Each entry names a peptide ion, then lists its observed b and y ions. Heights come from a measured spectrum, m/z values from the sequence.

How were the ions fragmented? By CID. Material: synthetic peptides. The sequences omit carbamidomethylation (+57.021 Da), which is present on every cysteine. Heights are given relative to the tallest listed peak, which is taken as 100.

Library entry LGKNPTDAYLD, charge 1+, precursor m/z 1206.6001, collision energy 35
(413.25 3) (b4)
(481.23 1) (y4)
(510.30 1) (b5)
(596.26 1) (y5)
(611.35 3) (b6)
(697.30 1) (y6)
(726.38 24) (b7)
(794.36 23) (y7)
(797.42 17) (b8)
(908.40 7) (y8)
(960.48 47) (b9)
(1036.49 12) (y9)
(1073.56 100) (b10)
(1093.52 3) (y10)

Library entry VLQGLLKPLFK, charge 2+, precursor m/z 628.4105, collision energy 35
(213.16 8) (b2)
(294.18 11) (y2)
(341.22 8) (b3)
(373.25 2) (y6²⁺)
(398.24 8) (b4)
(407.27 4) (y3)
(425.28 1) (b8²⁺)
(429.79 2) (y7²⁺)
(458.30 10) (y8²⁺)
(504.32 83) (y4)
(511.32 15) (b5)
(522.33 100) (y9²⁺)
(555.36 2) (b10²⁺)
(578.88 60) (y10²⁺)
(624.41 1) (b6)
(632.41 11) (y5)
(745.50 73) (y6)
(752.50 6) (b7)
(849.56 1) (b8)
(858.58 19) (y7)
(915.60 90) (y8)
(962.64 12) (b9)
(1043.66 23) (y9)
(1109.71 18) (b10)
(1156.75 1) (y10)

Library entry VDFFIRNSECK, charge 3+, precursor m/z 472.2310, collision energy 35
(147.11 1) (y1)
(154.08 1) (y2²⁺)
(215.10 51) (b2)
(218.60 1) (y3²⁺)
(262.11 1) (y4²⁺)
(307.14 8) (y2)
(319.13 1) (y5²⁺)
(362.17 10) (b3)
(389.72 5) (b6²⁺)
(397.18 22) (y6²⁺)
(436.19 3) (y3)
(446.74 3) (b7²⁺)
(490.25 1) (b8²⁺)
(509.24 3) (b4)
(523.22 3) (y4)
(554.77 2) (b9²⁺)
(622.32 3) (b5)
(634.79 1) (b10²⁺)
(637.26 7) (y5)
(658.31 100) (y10²⁺)
(778.42 1) (b6)
(793.36 1) (y6)
(892.47 1) (b7)
(906.45 1) (y7)
(979.50 1) (b8)
(1053.51 1) (y8)
(1108.54 1) (b9)

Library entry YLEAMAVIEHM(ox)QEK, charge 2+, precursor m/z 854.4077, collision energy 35
(276.16 1) (y2)
(277.15 8) (b2)
(404.21 4) (y3)
(406.20 3) (b3)
(465.72 5) (y7²⁺)
(477.23 23) (b4)
(515.26 12) (y8²⁺)
(551.25 20) (y4)
(579.29 15) (b10²⁺)
(608.27 10) (b5)
(616.29 22) (y10²⁺)
(651.81 26) (y11²⁺)
(679.31 28) (b6)
(688.31 50) (y5)
(716.33 36) (y12²⁺)
(772.88 21) (y13²⁺)
(778.38 48) (b7)
(781.35 14) (b13²⁺)
(817.35 70) (y6)
(891.46 16) (b8)
(930.43 100) (y7)
(1020.51 12) (b9)
(1029.50 70) (y8)
(1100.54 65) (y9)
(1157.57 13) (b10)
(1231.58 30) (y10)
(1302.62 10) (y11)
(1304.60 8) (b11)
(1431.66 7) (y12)
(1432.66 8) (b12)
(1544.74 1) (y13)
(1561.70 16) (b13)

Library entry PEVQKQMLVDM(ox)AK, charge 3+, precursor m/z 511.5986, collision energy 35
(147.11 1) (y1)
(183.10 1) (y3²⁺)
(218.15 2) (y2)
(227.10 28) (b2)
(290.14 2) (y5²⁺)
(291.67 2) (b5²⁺)
(326.17 13) (b3)
(346.69 20) (y6²⁺)
(355.70 6) (b6²⁺)
(365.19 19) (y3)
(412.21 10) (y7²⁺)
(421.22 13) (b7²⁺)
(454.23 33) (b4)
(476.24 12) (y8²⁺)
(477.76 9) (b8²⁺)
(480.21 49) (y4)
(540.28 11) (y9²⁺)
(579.28 76) (y5)
(582.32 30) (b5)
(584.81 10) (b10²⁺)
(604.31 13) (y10²⁺)
(653.85 100) (y11²⁺)
(658.32 3) (b11²⁺)
(692.36 44) (y6)
(710.38 9) (b6)
(718.37 43) (y12²⁺)
(823.41 30) (y7)
(841.42 4) (b7)
(951.46 6) (y8)
(954.51 2) (b8)
(1053.58 1) (b9)
(1079.56 2) (y9)